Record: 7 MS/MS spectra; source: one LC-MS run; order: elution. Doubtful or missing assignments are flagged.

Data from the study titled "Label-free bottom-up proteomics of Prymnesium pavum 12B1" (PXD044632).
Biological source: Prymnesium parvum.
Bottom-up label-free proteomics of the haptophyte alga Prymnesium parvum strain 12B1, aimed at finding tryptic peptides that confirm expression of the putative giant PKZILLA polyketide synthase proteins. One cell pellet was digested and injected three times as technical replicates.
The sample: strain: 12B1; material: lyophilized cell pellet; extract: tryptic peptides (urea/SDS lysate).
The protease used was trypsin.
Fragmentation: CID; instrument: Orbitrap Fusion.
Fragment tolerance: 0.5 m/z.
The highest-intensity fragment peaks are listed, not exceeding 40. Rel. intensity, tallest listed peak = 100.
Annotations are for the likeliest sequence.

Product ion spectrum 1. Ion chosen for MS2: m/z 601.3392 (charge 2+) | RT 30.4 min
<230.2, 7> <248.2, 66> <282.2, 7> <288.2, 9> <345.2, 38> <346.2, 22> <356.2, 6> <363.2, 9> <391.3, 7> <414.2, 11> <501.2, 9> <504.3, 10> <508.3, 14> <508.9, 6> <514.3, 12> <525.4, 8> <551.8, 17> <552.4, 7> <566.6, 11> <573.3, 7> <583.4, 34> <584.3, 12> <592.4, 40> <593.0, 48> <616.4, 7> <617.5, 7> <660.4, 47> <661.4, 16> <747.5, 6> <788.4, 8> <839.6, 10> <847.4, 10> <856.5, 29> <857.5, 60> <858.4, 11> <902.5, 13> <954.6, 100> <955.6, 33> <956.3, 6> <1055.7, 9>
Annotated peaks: [(248.2, "y2 +TK"), (363.2, "y3 +D"), (660.4, "y6 +PTV"), (788.4, "y7 +K"), (902.5, "y8 +N"), (508.3, "y9(2+) +L"), (551.8, "y10(2+) +S"), (414.2, "b4"), (839.6, "b8"), (954.6, "b9 +D"), (1055.7, "b10 +T"), (230.2, "y2-18"), (345.2, "y3-18"), (525.4, "b5-17"), (514.3, "a5"), (592.4, "precursor-18(2+)"), (661.4, "y6 isotope"), (955.6, "b9 isotope")]
Plausible peptides:
1. VSLNKPTVDTK [0.99]

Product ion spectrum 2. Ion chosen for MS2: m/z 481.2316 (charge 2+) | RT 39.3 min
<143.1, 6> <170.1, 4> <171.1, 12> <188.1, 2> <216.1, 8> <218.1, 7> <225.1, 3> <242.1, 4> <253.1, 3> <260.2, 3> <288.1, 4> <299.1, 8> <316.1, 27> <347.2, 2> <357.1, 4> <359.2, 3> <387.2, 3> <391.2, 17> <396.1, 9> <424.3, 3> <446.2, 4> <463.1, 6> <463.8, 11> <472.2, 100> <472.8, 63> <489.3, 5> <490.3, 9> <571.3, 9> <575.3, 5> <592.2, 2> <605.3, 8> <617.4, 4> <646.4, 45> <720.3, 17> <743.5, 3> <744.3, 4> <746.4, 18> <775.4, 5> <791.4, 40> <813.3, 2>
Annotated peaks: [(218.1, "y2 +AK"), (347.2, "y3 +E"), (446.2, "y4 +V"), (575.3, "y5 +E"), (646.4, "y6 +A"), (775.4, "y7 +E"), (316.1, "b2 +WE"), (387.2, "b3 +A"), (744.3, "b6 +EVE"), (359.2, "a3"), (472.2, "precursor-18(2+)")]
Plausible peptides:
1. WEAEVEAK [0.95]

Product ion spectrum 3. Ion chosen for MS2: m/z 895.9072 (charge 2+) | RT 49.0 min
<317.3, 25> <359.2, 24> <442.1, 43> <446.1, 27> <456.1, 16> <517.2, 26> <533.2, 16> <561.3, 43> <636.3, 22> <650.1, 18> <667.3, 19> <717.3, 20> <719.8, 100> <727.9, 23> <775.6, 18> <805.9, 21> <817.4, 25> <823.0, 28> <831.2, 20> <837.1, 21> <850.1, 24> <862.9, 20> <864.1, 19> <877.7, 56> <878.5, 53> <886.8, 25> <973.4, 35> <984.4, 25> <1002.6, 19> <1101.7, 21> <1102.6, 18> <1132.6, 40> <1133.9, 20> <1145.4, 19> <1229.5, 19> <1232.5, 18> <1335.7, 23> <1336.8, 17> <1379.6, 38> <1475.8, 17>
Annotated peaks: nothing assigned
Plausible peptides: no peptide assigned

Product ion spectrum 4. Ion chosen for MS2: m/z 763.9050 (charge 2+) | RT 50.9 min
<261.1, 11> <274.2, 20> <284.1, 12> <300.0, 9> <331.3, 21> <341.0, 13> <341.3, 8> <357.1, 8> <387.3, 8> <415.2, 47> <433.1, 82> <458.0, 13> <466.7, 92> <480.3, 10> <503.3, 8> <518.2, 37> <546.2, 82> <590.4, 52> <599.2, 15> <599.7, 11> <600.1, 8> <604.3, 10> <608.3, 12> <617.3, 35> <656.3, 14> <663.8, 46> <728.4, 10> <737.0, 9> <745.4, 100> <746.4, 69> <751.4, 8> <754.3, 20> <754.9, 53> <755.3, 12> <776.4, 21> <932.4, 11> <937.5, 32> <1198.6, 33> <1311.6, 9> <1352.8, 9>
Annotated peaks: [(274.2, "y2 +VR"), (590.4, "y5 +GMQ"), (776.4, "y7 +GE"), (932.4, "y8 +R"), (466.7, "y8(2+)"), (608.3, "y11(2+) +PAD"), (480.3, "b5"), (751.4, "b7 +DR"), (937.5, "b9 +GE"), (1352.8, "b13"), (458.0, "y8-18(2+)"), (1311.6, "y12-17"), (284.1, "a3"), (754.9, "precursor-18(2+)")]
Plausible peptides:
1. VVLPADRGEGMQVR [0.95]

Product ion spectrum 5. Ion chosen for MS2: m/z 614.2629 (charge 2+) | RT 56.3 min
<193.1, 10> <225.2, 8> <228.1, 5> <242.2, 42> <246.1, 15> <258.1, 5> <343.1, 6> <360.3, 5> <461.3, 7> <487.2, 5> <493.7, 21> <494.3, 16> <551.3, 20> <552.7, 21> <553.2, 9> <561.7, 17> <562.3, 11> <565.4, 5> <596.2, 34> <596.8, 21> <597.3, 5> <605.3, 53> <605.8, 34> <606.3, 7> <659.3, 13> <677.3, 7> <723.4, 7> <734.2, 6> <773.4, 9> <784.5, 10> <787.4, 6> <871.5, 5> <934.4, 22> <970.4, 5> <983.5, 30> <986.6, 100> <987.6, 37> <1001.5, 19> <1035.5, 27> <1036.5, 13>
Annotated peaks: [(193.1, "y2 +SS"), (970.4, "y8"), (258.1, "b2 +AW"), (787.4, "b6"), (934.4, "b7 +F"), (1035.5, "b8 +T"), (561.7, "b9(2+) +S"), (605.3, "precursor-18(2+)"), (1036.5, "b8 isotope")]
Plausible peptides:
1. AWERDEFTSS [0.80]

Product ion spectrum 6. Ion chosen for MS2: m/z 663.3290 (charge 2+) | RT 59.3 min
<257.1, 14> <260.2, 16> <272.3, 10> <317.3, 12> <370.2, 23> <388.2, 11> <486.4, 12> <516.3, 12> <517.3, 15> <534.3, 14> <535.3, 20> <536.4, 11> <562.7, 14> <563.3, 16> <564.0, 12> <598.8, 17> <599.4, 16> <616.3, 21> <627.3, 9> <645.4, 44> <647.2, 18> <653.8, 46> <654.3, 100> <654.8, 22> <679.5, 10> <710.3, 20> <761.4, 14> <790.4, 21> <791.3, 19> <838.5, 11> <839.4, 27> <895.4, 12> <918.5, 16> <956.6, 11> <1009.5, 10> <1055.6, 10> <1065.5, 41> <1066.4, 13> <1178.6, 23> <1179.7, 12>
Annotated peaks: [(710.3, "y7"), (956.6, "y9 +FV"), (1055.6, "y10 +V"), (564.0, "y11(2+) +A"), (599.4, "y12(2+) +A"), (370.2, "b5"), (517.3, "b6 +F"), (616.3, "b7 +V"), (654.3, "precursor-18(2+)")]
Plausible peptides:
1. GAAAVFVGGGNSYR [0.90]

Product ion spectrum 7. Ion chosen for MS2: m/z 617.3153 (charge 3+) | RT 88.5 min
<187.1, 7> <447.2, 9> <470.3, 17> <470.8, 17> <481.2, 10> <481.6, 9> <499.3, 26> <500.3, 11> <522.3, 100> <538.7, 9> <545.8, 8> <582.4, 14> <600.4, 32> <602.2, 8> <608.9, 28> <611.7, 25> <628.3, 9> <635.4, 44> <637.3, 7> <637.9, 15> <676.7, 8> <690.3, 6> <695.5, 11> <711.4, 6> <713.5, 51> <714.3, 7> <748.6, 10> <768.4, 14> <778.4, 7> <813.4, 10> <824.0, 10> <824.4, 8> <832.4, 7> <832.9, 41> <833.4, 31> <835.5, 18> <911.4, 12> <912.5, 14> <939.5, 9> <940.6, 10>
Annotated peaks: [(711.4, "y12(2+)"), (628.3, "b6"), (940.6, "b9 +LKA"), (470.8, "b9(2+)"), (713.5, "a7"), (600.4, "a6 or b11(2+)")]
Plausible peptides:
1. AELDAQLKAMEEKFAR [0.30]